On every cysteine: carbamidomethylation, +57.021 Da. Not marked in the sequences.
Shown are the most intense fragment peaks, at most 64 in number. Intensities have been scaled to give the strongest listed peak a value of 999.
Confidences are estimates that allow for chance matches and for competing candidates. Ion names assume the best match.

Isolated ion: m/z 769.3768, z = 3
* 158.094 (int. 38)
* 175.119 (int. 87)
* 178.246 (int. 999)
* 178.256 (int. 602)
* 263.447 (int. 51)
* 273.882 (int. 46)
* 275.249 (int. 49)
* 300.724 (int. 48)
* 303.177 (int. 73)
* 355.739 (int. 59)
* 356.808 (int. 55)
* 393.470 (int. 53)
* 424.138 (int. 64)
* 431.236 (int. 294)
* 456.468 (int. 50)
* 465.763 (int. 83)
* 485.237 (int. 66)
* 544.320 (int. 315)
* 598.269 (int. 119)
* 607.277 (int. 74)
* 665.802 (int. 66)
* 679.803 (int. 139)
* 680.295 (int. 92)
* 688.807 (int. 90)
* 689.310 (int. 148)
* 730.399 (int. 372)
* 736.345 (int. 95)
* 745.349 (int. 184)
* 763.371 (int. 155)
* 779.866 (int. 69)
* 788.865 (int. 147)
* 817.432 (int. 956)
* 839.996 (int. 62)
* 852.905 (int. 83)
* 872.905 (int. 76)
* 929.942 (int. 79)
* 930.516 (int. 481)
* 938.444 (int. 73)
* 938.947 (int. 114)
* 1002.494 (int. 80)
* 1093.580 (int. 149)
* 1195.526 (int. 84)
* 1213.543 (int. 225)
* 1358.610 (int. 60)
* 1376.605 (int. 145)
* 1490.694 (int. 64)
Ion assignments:
175.119 y1 +R
303.177 y2 +Q
431.236 y3 +Q
544.320 y4 +L
730.399 y5 +W
817.432 y6 +S
930.516 y7 +L
465.763 y7^2+
1093.580 y8 +Y
852.905 y14^2+
1213.543 b12
607.277 b12^2+
1376.605 b13 +Y
688.807 b13^2+
745.349 b14^2+ +L
788.865 b15^2+ +S
938.444 b17^2+ +WL
158.094 y1-NH3
485.237 b5-H2O
1195.526 b12-H2O
598.269 b12-H2O^2+
679.803 b13-H2O^2+
680.295 b13-NH3^2+
736.345 b14-H2O^2+
779.866 b15-H2O^2+
872.905 b16-H2O^2+
929.942 b17-NH3^2+
763.371 precursor-H2O^3+
689.310 b13^2+ isotope
938.947 b17^2+ isotope
Sequence: SSQSLVHSDGNTYLSWLQQR (strong, 90%)
Modified residues: none
Elemental formula: C99H152N30O34
Precursor error: -0.1 ppm
Share of listed intensity explained: 68%
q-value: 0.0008
Measured neutral mass: 2305.109 Da
Stretches of unproven order: S1-V6, H7-T12

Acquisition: Species of origin: Homo sapiens. Proteins were digested with trypsin. Fragmentation: HCD; instrument: Orbitrap Fusion Lumos.